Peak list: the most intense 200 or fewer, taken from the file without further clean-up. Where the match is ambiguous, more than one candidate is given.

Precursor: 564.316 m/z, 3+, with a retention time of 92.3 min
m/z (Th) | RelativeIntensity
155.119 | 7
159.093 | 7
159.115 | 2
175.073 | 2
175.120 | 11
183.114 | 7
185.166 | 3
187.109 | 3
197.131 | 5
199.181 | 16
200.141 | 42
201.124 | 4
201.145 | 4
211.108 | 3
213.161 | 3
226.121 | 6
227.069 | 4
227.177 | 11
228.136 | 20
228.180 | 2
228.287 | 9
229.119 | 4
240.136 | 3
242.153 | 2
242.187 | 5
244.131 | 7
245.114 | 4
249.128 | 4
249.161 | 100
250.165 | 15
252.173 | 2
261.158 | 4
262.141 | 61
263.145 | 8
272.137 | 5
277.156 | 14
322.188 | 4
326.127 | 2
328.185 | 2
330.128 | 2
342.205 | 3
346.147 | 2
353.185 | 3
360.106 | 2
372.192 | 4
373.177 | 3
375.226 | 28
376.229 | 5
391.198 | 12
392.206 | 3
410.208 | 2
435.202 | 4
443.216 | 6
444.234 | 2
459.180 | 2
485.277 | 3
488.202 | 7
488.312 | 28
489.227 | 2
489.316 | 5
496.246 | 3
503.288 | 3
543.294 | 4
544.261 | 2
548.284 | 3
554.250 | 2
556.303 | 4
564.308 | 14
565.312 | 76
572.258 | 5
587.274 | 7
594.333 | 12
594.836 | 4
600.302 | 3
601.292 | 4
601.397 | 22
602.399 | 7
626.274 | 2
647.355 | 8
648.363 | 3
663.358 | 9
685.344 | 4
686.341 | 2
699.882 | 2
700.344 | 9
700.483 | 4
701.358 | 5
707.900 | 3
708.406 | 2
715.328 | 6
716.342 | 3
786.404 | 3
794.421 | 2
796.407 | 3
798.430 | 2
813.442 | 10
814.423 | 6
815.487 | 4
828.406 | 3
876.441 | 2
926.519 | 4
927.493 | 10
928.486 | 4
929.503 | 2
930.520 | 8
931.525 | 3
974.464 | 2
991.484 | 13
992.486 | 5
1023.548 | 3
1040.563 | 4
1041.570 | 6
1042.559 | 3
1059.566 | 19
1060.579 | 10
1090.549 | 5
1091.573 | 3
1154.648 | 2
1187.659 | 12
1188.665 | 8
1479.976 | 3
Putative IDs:
1) YINIKEDDVLLIDK: confident, 99%
Explained intensity: 59%
Cleavages seen: 11 of 13
Ion assignments: [(262.14, "y2"), (375.23, "y3"), (488.31, "y4"), (601.40, "y5"), (815.49, "y7"), (930.52, "y8"), (1059.57, "y9"), (1187.66, "y10"), (594.33, "y10^2"), (707.90, "y12^2"), (277.16, "b2"), (391.20, "b3"), (991.48, "b8"), (496.25, "b8^2"), (1090.55, "b9"), (244.13, "y2-H2O"), (245.11, "y2-NH3"), (974.46, "b8-NH3"), (249.16, "a2"), (185.17, "int. VL-CO"), (199.18, "int. LL-CO"), (200.14, "int. IN-CO"), (201.12, "int. ID-CO"), (213.16, "int. VL"), (227.18, "int. LL"), (228.14, "int. IN"), (229.12, "int. ID"), (242.19, "int. IK"), (342.21, "int. LID"), (360.11, "int. EDD"), (373.18, "int. KED"), (443.22, "int. DDVL"), (485.28, "int. NIKE"), (488.20, "int. KEDD"), (201.15, "int. IN-CO iso1"), (228.18, "int. LL iso1"), (250.17, "a2 iso1"), (263.15, "y2 iso1"), (376.23, "y3 iso1"), (489.32, "y4 iso1"), (594.84, "y10^2 iso1"), (602.40, "y5 iso1"), (708.41, "y12^2 iso1"), (931.53, "y8 iso1"), (992.49, "b8 iso1"), (1188.67, "y10 iso1")]

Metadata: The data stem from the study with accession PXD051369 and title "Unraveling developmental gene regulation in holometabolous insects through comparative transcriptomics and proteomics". The material is from Bombyx mori. Conditions of this sample: material: whole animal; time: egg, freshly laid (white); stage: egg. Protease used: trypsin. Instrument: Orbitrap Exploris 480 (fragmentation by HCD).